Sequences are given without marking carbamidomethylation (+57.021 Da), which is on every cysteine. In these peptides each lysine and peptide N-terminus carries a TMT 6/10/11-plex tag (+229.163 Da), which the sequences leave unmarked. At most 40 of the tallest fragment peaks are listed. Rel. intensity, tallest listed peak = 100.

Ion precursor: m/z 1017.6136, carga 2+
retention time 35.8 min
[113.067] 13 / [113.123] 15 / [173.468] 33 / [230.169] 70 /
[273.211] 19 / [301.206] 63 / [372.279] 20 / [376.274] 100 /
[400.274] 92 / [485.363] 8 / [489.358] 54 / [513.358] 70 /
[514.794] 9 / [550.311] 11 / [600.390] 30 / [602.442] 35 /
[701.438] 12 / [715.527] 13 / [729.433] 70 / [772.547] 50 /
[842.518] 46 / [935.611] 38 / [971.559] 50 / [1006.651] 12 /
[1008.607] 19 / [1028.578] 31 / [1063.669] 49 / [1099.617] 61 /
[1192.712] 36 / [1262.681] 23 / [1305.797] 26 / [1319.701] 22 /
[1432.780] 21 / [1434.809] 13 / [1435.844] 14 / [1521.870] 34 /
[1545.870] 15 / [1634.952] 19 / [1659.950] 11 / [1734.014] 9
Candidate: AVISELEGAYGLLIK [0.99]
Molecular formula: C89[13C]8H162N18[15N]2O26 | Precursor mass error: -2.5 ppm | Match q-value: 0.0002 | Source protein: glutamine--fructose-6-phosphate transaminase (isomerizing) (CTHT_0003740, G0RZP9) | Location: 215-229 | Taxon: Chaetomium thermophilum | Order taken from the database: none
Peak annotations:
[113.067] 13 <?> / [113.123] 15 <?> / [173.468] 33 <?> / [230.169] 70 <intact tag> /
[273.211] 19 <a1> / [301.206] 63 <b1> / [372.279] 20 <a2> / [376.274] 100 <y1> /
[400.274] 92 <b2> / [485.363] 8 <a3> / [489.358] 54 <y2> / [513.358] 70 <b3> /
[514.794] 9 <?> / [550.311] 11 <?> / [600.390] 30 <b4> / [602.442] 35 <y3> /
[701.438] 12 <a5> / [715.527] 13 <y4> / [729.433] 70 <b5> / [772.547] 50 <y5> /
[842.518] 46 <b6> / [935.611] 38 <y6> / [971.559] 50 <b7> / [1006.651] 12 <y7> /
[1008.607] 19 <prec-H2O++> / [1028.578] 31 <b8> / [1063.669] 49 <y8> / [1099.617] 61 <b9> /
[1192.712] 36 <y9> / [1262.681] 23 <b10> / [1305.797] 26 <y10> / [1319.701] 22 <b11> /
[1432.780] 21 <b12> / [1434.809] 13 <?> / [1435.844] 14 <?> / [1521.870] 34 <y12> /
[1545.870] 15 <b13> / [1634.952] 19 <y13> / [1659.950] 11 <?> / [1734.014] 9 <y14>

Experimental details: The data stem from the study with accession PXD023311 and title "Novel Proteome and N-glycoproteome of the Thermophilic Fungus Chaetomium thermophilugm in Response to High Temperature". Material from Thermochaetoides thermophila was analysed. Experimental condition: strain: CGMCC 3.17990; material: mycelium; medium: CCM medium; time: 3 days growth; temperature: 30, 50 and 55 °C mixed in one TMT set; fraction: 14. The protease used was trypsin. Which instrument and fragmentation? Q Exactive Plus and HCD.